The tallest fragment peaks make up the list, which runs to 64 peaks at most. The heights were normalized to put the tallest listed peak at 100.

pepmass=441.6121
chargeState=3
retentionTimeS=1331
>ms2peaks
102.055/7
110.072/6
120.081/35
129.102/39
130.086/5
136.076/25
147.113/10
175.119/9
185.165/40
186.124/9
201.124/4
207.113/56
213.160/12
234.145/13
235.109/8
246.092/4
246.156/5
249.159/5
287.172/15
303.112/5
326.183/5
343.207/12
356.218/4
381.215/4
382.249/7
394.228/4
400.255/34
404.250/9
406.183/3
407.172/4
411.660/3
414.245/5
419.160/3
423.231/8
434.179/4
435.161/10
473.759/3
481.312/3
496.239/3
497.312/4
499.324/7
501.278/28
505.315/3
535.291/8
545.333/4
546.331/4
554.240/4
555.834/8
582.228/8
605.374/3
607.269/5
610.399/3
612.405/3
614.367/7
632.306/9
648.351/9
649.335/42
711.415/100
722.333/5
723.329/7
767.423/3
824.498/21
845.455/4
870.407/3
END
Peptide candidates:
  IVTGKLPISAPAR 99%
Modified residues: none
Molecular formula: C60H107N17O16
Theoretical neutral mass: 1321.8082 Da
Precursor mass error: +4.8 ppm
Matched intensity: 43%
Cleavages seen: 11 of 12
Protein match: Putative CBS domain and cyclic nucleotide-regulated nucleotidyltransferase (Celly_2061, F0REA8)
Taxon: Cellulophaga lytica
Observed mass: 1321.814 Da
Labelled peaks: y(1) = 175.12, a(2) = 185.17, b(2) = 213.16, y(2) = 246.16, int. TGK = 287.17, y(3)-NH3 = 326.18, y(3) = 343.21, int. TGKL = 400.26, y(4) = 414.25, b(5)-H2O = 481.31, b(5) = 499.32, y(5) = 501.28, y(10)++ = 505.32, y(11)++ = 555.83, y(12)++ = 605.37, b(6) = 612.41, y(6) = 614.37, y(7) = 711.42, y(8) = 824.50

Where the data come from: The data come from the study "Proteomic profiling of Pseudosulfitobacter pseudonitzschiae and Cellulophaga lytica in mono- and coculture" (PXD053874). The study covers Cellulophaga lytica and Pseudosulfitobacter pseudonitzschiae. Sample details: material: cells from agar colonies; medium: RMAR agar (1.2% agar). Digest: trypsin. The peptide ions were fragmented by HCD; the mass spectrometer was Orbitrap Exploris 480.